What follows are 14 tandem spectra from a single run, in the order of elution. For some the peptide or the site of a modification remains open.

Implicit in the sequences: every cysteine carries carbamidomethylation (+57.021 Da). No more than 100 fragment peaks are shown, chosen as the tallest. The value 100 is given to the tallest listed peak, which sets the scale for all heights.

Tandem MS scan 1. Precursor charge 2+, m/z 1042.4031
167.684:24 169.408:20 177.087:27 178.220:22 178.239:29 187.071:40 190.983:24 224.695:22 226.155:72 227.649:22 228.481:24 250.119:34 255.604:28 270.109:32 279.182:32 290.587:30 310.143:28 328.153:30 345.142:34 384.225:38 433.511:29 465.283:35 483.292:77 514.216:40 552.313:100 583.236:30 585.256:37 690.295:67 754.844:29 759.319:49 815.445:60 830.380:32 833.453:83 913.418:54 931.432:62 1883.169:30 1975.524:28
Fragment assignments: 177.087 -> y2 | 690.295 -> y7 | 226.155 -> b2 | 384.225 -> b4 | 483.292 -> b5 | 345.142 -> y4-H2O | 759.319 -> y8-H3PO4 | 279.182 -> b3-H2O | 465.283 -> b5-H2O | 552.313 -> b6-H3PO4 | 830.380 -> b8-H2O | 931.432 -> b9-H3PO4 | 187.071 -> internal-EG | 328.153 -> internal-PTE | 514.216 -> internal-PTEGE | 585.256 -> internal-PTEGEA
Likeliest peptide: KPASVS(ph)PTT(ph)PTS(ph)PTEGEAS - 0.55 or KPASVS(ph)PT(ph)TPTS(ph)PTEGEAS - 0.25 or other - 0.20
Too few site-determining ions to place the modification firmly.

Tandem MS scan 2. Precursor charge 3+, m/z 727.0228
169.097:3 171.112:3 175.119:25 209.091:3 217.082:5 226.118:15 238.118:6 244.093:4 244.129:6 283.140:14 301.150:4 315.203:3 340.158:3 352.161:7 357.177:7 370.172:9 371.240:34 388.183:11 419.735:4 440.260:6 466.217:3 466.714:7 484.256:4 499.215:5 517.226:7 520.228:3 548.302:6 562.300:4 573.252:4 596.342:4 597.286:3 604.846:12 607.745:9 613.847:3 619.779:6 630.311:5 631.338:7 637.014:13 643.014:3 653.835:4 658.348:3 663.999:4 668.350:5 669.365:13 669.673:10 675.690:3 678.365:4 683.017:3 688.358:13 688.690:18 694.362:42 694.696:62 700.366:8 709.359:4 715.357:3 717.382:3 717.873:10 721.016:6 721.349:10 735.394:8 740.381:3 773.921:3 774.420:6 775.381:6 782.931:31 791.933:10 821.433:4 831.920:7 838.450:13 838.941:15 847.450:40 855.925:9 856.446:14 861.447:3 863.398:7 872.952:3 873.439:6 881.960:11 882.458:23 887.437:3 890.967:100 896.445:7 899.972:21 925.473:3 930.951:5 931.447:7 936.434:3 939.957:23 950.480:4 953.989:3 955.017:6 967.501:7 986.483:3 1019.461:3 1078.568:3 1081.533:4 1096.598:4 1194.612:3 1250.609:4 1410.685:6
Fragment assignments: 175.119 -> y1 | 967.501 -> y8 | 484.256 -> y8++ | 169.097 -> b2 | 226.118 -> b3 | 283.140 -> b4 | 370.172 -> b5 | 499.215 -> b6 | 950.480 -> y8-NH3 | 352.161 -> b5-H2O
Likeliest peptide: APGGSESEPVTTPVLRGLSS(ph)R selected as M+2 - 0.15 or APGGSESEPVTTPVLRGLS(ph)SR selected as M+2 - 0.15 or other - 0.70
Too few site-determining ions to place the modification firmly.

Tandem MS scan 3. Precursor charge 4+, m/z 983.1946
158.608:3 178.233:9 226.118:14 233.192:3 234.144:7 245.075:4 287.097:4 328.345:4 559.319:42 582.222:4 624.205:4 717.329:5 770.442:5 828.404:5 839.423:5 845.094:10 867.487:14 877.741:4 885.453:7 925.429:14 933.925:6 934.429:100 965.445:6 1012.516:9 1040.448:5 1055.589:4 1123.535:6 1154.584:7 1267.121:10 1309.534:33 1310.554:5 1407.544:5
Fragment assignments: 234.144 -> y2 | 770.442 -> y7 | 867.487 -> y8 | 1055.589 -> y10 | 1267.121 -> y23++ | 287.097 -> b4 | 559.319 -> y5-NH3
Likeliest peptide: DGGGENTDEAQPQPQSQS(ph)PSSNKRPSNSTPPPTQLSK selected as M+1 - 0.15 or DGGGENTDEAQPQPQSQSPSSN(deam)KRPS(ph)NSTPPPTQLSK - 0.10 or DGGGENTDEAQPQPQSQSPSSNKRPS(ph)N(deam)STPPPTQLSK - 0.10 or DGGGENTDEAQPQPQSQSPSSNKRPSNST(ph)PPPTQLSK selected as M+1 - 0.05 or other - 0.60

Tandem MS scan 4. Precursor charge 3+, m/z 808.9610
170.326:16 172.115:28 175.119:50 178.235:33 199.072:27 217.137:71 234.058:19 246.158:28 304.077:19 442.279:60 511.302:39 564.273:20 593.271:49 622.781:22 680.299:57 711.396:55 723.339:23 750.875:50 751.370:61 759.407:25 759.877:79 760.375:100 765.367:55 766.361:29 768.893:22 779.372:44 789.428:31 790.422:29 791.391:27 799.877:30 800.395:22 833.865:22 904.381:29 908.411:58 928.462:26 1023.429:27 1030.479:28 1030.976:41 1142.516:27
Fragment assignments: 175.119 -> y1 | 246.158 -> y2 | 442.279 -> y4 | 593.271 -> b5 | 680.299 -> b6 | 779.372 -> b7 | 908.411 -> b8 | 1023.429 -> b9 | 511.302 -> y5-H3PO4 | 751.370 -> a7
Likeliest peptide: RASYDSVEDS(ph)SES(ph)ENS(ph)PVAR - 0.40 or RASYDSVEDSS(ph)ES(ph)ENS(ph)PVAR - 0.35 or RASYDSVEDS(ph)S(ph)ESENS(ph)PVAR - 0.15
Too few site-determining ions to place the modification firmly.

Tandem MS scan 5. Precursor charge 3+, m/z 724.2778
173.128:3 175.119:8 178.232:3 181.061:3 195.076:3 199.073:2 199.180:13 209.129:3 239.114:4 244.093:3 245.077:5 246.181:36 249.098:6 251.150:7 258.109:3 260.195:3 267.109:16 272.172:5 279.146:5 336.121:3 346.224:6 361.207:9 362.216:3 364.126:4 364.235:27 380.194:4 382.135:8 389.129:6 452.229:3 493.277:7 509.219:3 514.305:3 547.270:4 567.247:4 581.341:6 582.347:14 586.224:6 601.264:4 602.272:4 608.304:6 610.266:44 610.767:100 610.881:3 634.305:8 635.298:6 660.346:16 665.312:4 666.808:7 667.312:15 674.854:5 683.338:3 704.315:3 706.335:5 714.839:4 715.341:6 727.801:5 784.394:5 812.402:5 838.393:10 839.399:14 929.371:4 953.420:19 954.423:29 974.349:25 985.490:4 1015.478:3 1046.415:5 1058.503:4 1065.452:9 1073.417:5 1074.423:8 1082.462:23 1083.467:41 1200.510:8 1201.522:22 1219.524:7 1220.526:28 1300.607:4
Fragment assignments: 175.119 -> y1 | 452.229 -> y4 | 567.247 -> y5 | 704.315 -> y6 | 727.801 -> y12++ | 929.371 -> y8-H2O
Likeliest peptide: S(ph)QGSFEYQDTQDHDYGGR selected as M+1 - 0.40 or SQGS(ph)FEYQDTQDHDYGGR selected as M+1 - 0.20 or other - 0.40
Too few site-determining ions to place the modification firmly.

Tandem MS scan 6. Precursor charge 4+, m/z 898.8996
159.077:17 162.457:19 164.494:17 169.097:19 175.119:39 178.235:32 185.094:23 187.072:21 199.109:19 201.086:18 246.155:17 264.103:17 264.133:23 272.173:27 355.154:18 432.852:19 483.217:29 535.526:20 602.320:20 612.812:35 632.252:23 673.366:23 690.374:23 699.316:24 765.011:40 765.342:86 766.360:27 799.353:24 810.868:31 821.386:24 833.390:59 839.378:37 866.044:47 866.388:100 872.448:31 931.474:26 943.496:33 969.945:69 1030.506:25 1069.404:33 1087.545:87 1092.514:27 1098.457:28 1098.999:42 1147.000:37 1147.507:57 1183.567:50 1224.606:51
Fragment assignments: 175.119 -> y1 | 272.173 -> y2 | 602.320 -> y6 | 673.366 -> y7 | 872.448 -> y9 | 943.496 -> y10 | 1087.545 -> y12 | 1224.606 -> y13 | 612.812 -> y13++ | 969.945 -> y19++ | 1147.000 -> y22++ | 765.011 -> y22+++ | 159.077 -> b2 | 483.217 -> b6-H3PO4 | 839.378 -> b10-H3PO4 | 765.342 -> y22+++ 13C | 1147.507 -> y22++ 13C
Likeliest peptide: GTPSGT(ph)PATSPPPAPPCPQDDCVHGSAAQASATAPR selected as M+1 - 0.35 or GTPSGTPATS(ph)PPPAPPCPQDDCVHGSAAQASATAPR selected as M+1 - 0.30 or GTPS(ph)GTPATSPPPAPPCPQDDCVHGSAAQASATAPR selected as M+1 - 0.15 or GTPSGTPAT(ph)SPPPAPPCPQDDCVHGSAAQASATAPR selected as M+1 - 0.05 or other - 0.15
Too few site-determining ions to place the modification firmly.

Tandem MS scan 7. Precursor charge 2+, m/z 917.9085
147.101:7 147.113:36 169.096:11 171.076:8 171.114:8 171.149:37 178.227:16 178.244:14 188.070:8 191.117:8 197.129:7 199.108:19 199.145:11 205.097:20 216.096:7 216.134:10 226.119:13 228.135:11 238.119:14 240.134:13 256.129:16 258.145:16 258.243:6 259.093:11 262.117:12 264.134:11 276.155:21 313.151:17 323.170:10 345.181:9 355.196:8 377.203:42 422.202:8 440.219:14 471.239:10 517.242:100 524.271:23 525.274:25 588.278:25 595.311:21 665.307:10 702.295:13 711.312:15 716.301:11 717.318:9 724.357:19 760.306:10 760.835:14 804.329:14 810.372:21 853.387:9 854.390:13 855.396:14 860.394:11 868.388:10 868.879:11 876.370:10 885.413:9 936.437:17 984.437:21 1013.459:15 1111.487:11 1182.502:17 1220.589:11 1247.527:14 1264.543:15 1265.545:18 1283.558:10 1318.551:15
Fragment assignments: 205.097 -> y1 | 262.117 -> y2 | 517.242 -> y5 | 588.278 -> y6 | 717.318 -> y7 | 1013.459 -> y10 | 216.134 -> b2 | 1247.527 -> b12 | 1318.551 -> b13 | 199.108 -> b2-NH3 | 724.357 -> b8-H3PO4 | 804.329 -> b8-H2O | 1220.589 -> b13-H3PO4 | 216.096 -> internal-TGG | 238.119 -> internal-PAS-H2O | 256.129 -> internal-PAS | 313.151 -> internal-PTGG
Likeliest peptide: KSSPPASS(ph)PQAEAPTGGW - 0.40 or KSS(ph)PPASSPQAEAPTGGW - 0.35 or KSSPPAS(ph)SPQAEAPTGGW - 0.15
Too few site-determining ions to place the modification firmly.

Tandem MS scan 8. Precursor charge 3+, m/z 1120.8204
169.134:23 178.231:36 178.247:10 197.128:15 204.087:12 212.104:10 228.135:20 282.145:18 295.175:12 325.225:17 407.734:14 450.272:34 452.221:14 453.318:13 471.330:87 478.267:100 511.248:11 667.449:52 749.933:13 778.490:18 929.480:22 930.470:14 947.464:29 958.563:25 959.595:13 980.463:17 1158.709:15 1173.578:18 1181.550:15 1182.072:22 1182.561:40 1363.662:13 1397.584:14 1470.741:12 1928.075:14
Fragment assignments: 471.330 -> y4 | 667.449 -> y6 | 958.563 -> y8 | 1158.709 -> y10 | 228.135 -> b2 | 453.318 -> y4-H2O | 778.490 -> y7-NH3 | 325.225 -> internal-PVK
Likeliest peptide: VQPPS(ph)PVPPGAEAS(ph)DSS(ph)DDESLYQPVPVKK - 0.15 or VQPPS(ph)PVPPGAEASDS(ph)S(ph)DDESLYQPVPVKK - 0.15 or VQPPS(ph)PVPPGAEAS(ph)DS(ph)SDDESLYQPVPVKK - 0.15 or other - 0.55
Too few site-determining ions to place the modification firmly.

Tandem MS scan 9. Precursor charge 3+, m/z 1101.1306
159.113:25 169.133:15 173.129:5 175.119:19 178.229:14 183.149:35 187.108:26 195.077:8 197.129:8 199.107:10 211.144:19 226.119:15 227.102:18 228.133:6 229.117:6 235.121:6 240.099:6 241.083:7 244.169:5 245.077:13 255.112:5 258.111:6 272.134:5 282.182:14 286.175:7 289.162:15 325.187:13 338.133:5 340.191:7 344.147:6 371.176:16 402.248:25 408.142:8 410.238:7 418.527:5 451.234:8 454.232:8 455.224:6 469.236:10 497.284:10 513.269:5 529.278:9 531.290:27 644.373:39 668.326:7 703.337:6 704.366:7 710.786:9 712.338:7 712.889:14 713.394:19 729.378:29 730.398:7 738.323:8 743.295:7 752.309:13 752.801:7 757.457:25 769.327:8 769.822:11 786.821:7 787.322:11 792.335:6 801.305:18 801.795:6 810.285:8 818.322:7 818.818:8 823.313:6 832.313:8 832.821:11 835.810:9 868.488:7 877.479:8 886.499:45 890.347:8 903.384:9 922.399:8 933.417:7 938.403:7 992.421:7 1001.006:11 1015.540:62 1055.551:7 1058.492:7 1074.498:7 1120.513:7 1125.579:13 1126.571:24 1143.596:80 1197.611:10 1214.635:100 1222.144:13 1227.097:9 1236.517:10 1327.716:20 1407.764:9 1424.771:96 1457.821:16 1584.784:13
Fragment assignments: 175.119 -> y1 | 289.162 -> y2 | 402.248 -> y3 | 531.290 -> y4 | 644.373 -> y5 | 757.457 -> y6 | 886.499 -> y7 | 1015.540 -> y8 | 1143.596 -> y9 | 1214.635 -> y10 | 1327.716 -> y11 | 1424.771 -> y12 | 712.889 -> y12++ | 1584.784 -> y13 | 187.108 -> b2 | 286.175 -> b3 | 272.134 -> y2-NH3 | 868.488 -> y7-H2O | 1125.579 -> y9-H2O | 1126.571 -> y9-NH3 | 1197.611 -> y10-NH3 | 1407.764 -> y12-NH3 | 469.236 -> b5-H3PO4 | 1236.517 -> b11-H3PO4 | 159.113 -> a2 | 183.149 -> internal-PL-CO | 211.144 -> internal-PL | 228.133 -> internal-IN | 235.121 -> internal-PH | 282.182 -> internal-PLA | 371.176 -> internal-CPL | 410.238 -> internal-PLAQ | 668.326 -> internal-PLAQEE | 713.394 -> y12++ 13C
Likeliest peptide: SVVNS(ph)PHHS(ph)TQS(ph)DTCPLAQEEILEINR - 0.45 or SVVNS(ph)PHHST(ph)QS(ph)DTCPLAQEEILEINR - 0.15 or SVVNS(ph)PHHS(ph)TQSDT(ph)CPLAQEEILEINR - 0.10 or SVVNS(ph)PHHS(ph)T(ph)QSDTCPLAQEEILEINR - 0.05 or other - 0.25
Too few site-determining ions to place the modification firmly.

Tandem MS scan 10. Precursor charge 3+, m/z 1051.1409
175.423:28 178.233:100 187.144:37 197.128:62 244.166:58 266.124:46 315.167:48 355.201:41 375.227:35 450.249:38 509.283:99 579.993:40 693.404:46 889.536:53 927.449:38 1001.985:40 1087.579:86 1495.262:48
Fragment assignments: 244.166 -> y2 | 509.283 -> y4 | 693.404 -> y6 | 889.536 -> y8 | 355.201 -> y3-NH3 | 1087.579 -> y10-H3PO4 | 197.128 -> b2-H2O | 187.144 -> a2 | 266.124 -> internal-HQ | 315.167 -> internal-TNV | 450.249 -> internal-AIHQ
Likeliest peptide: LTESMTNVLEGDSMDQDVES(ph)PVAIHQPK selected as M+1 - 0.50 or other - 0.50

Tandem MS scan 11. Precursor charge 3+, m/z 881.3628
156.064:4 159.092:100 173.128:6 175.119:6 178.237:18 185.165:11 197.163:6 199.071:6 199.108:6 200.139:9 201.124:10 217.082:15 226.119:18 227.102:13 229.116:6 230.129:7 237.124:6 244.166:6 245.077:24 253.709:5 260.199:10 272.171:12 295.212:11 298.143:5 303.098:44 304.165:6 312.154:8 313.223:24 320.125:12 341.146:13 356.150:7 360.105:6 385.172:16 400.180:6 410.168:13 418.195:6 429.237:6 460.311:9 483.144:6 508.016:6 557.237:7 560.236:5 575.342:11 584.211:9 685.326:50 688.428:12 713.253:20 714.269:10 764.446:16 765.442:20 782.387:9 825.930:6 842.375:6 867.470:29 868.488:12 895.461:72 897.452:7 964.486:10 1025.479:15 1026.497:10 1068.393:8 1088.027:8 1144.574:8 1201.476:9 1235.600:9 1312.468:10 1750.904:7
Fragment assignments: 320.125 -> y2 | 685.326 -> b6 | 782.387 -> b7 | 895.461 -> b8 | 1235.600 -> b11 | 867.470 -> a8 | 341.146 -> internal-PQD | 360.105 -> internal-DED | 159.092 -> immonium W
Likeliest peptide: LGNREDPLPQDS(ph)FEGVDEDEWD - 0.25 or DLSIEEQSECT(ph)QDFYQNVAER selected as M+1 - 0.10 or DLSIEEQS(ph)ECTQDFYQNVAER selected as M+1 - 0.10 or DLSIEEQSECTQDFY(ph)QNVAER selected as M+1 - 0.05 or other - 0.50

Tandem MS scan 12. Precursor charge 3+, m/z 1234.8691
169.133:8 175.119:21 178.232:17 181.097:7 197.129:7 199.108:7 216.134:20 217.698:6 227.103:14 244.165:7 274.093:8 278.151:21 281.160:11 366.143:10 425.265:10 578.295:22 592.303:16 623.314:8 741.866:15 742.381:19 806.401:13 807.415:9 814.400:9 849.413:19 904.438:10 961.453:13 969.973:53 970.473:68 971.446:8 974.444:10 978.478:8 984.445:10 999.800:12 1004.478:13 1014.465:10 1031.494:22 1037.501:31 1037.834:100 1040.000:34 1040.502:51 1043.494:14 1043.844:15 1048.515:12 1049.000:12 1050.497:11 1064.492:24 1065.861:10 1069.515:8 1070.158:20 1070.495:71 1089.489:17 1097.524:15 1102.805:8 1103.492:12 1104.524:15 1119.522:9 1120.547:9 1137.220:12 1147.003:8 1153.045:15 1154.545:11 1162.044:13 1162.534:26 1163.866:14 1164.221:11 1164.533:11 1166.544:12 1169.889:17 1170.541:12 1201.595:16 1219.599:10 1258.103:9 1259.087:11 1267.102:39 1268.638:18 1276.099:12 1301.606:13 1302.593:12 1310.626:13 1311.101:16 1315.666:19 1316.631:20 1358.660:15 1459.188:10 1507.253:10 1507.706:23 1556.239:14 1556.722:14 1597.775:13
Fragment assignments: 175.119 -> y1 | 425.265 -> y3 | 814.400 -> y6 | 1014.465 -> y8 | 741.866 -> y12++ | 806.401 -> y13++ | 969.973 -> y16++ | 216.134 -> b2 | 961.453 -> y16-NH3++ | 1004.478 -> y17-H3PO4++ | 1040.000 -> y18-H3PO4++ | 1097.524 -> y19-H3PO4++ | 1162.044 -> y20-H3PO4++ | 1267.102 -> y22-H3PO4++ | 1507.706 -> y26-H3PO4++ | 199.108 -> b2-NH3 | 974.444 -> b9-H3PO4 | 970.473 -> y16++ 13C | 1040.502 -> y18-H3PO4++ 13C
Likeliest peptide: SKT(ph)PPSNLS(ph)PIEDAS(ph)PTEELRQAAEMEELHR - 0.45 or SKT(ph)PPS(ph)NLSPIEDAS(ph)PTEELRQAAEMEELHR - 0.30 or SKTPPS(ph)NLS(ph)PIEDAS(ph)PTEELRQAAEMEELHR - 0.10 or other - 0.15
Too few site-determining ions to place the modification firmly.

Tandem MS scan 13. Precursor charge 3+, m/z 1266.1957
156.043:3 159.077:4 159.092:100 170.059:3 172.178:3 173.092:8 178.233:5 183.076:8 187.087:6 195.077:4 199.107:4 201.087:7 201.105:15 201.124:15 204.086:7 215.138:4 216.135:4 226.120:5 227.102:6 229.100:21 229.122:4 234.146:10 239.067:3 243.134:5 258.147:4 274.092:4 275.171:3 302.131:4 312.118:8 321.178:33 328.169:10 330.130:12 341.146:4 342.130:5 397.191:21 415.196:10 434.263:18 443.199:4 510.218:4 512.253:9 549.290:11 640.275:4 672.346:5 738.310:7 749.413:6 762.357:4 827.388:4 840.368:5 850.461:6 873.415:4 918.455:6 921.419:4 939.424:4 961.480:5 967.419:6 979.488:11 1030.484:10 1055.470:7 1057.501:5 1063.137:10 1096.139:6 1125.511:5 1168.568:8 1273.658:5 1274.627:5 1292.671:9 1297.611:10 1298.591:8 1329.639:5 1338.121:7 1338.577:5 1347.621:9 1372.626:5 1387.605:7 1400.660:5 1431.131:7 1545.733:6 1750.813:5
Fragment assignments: 234.146 -> y2 | 321.178 -> y3 | 434.263 -> y4 | 549.290 -> y5 | 749.413 -> y7 | 850.461 -> y8 | 979.488 -> y9 | 229.122 -> b2 | 415.196 -> b3 | 512.253 -> b4 | 216.135 -> y2-H2O | 961.480 -> y9-H2O | 1273.658 -> y12-H2O | 1274.627 -> y12-NH3 | 967.419 -> y17-NH3++ | 397.191 -> b3-H2O | 201.124 -> a2 | 199.107 -> internal-PE-CO | 201.105 -> internal-PM-CO | 227.102 -> internal-PE | 229.100 -> internal-PM | 258.147 -> internal-KE | 328.169 -> internal-PMV | 342.130 -> internal-PED | 159.092 -> immonium W
Likeliest peptide: DLWPMVS(ph)PEDTQSLS(ph)FS(ph)EESPSKETSLDISSK - 0.15 or DLWPMVSPEDTQSLS(ph)FS(ph)EES(ph)PSKETSLDISSK - 0.15 or DLWPMVSPEDTQSLS(ph)FS(ph)EESPS(ph)KETSLDISSK - 0.10 or DLWPMVS(ph)PEDT(ph)QSLS(ph)FSEESPSKETSLDISSK - 0.10 or other - 0.50
Too few site-determining ions to place the modification firmly.

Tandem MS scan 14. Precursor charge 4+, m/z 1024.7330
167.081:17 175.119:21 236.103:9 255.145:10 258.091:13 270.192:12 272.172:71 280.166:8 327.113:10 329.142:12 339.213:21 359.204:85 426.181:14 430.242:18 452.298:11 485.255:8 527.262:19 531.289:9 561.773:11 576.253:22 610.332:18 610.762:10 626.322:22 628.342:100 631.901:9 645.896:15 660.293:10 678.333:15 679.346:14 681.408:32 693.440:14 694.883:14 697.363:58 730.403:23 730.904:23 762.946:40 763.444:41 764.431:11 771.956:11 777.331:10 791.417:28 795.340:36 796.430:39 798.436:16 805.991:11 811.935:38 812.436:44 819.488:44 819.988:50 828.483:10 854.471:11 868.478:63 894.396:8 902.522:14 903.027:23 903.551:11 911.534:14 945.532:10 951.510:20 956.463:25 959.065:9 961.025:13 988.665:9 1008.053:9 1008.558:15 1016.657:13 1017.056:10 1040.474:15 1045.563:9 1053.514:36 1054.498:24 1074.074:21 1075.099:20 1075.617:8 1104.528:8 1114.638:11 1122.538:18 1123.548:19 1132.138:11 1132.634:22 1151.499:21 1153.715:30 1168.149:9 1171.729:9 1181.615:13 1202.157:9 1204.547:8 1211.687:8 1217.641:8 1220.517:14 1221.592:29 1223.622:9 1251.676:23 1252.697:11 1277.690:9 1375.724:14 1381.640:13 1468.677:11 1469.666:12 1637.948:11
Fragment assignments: 175.119 -> y1 | 272.172 -> y2 | 359.204 -> y3 | 430.242 -> y4 | 531.289 -> y5 | 628.342 -> y6 | 795.340 -> y7 | 1151.499 -> y10 | 576.253 -> y10++ | 270.192 -> b2 | 678.333 -> b5 | 791.417 -> b6 | 1114.638 -> b9 | 694.883 -> b11++ | 730.403 -> b12++ | 811.935 -> b13++ | 868.478 -> b14++ | 1017.056 -> b17++ | 1045.563 -> b18++ | 1074.074 -> b19++ | 255.145 -> y2-NH3 | 610.332 -> y6-H2O | 697.363 -> y7-H3PO4 | 777.331 -> y7-H2O | 796.430 -> y8-H3PO4 | 956.463 -> y9-H3PO4 | 1053.514 -> y10-H3PO4 | 527.262 -> y10-H3PO4++ | 1220.517 -> y11-H3PO4 | 610.762 -> y11-H3PO4++ | 660.293 -> y12-H3PO4++ | 339.213 -> b3-H3PO4 | 452.298 -> b4-H3PO4 | 693.440 -> b6-H3PO4 | 1016.657 -> b9-H3PO4 | 1153.715 -> b10-H3PO4 | 645.896 -> b11-H3PO4++ | 681.408 -> b12-H3PO4++ | 762.946 -> b13-H3PO4++ | 1637.948 -> b14-H3PO4 | 819.488 -> b14-H3PO4++ | 911.534 -> b16-H3PO4++ | 951.510 -> b16-H2O++ | 1008.053 -> b17-H2O++ | 1008.558 -> b17-NH3++ | 1132.138 -> b21-H3PO4++ | 258.091 -> internal-PC | 730.904 -> b12++ 13C | 763.444 -> b13-H3PO4++ 13C | 812.436 -> b13++ 13C | 819.988 -> b14-H3PO4++ 13C | 1132.634 -> b21-H3PO4++ 13C
Likeliest peptide: RLS(ph)LQLPILHHAYLPSIGGVDASCVS(ph)PCVS(ph)PTASPR - 0.98

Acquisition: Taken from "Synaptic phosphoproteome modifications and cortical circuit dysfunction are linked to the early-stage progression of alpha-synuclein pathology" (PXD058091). The analysed material came from Mus musculus. Mice were injected in the cortex or striatum with mouse alpha-synuclein preformed fibrils (PFFs) or monomeric alpha-synuclein as control to model early synucleinopathy. Phosphoproteomics of sensorimotor cortex homogenates 3 months post-injection compares PFF- versus monomer-injected animals for each injection site. Experimental condition: strain: C57; material: sensorimotor cortex homogenate; treatment: monomeric alpha-synuclein (control); time: 3 months post-injection; extract: phosphopeptide enrichment (PolyMAC). Proteolysis was carried out with trypsin. Fragmentation by HCD; spectra measured on Orbitrap Fusion Lumos.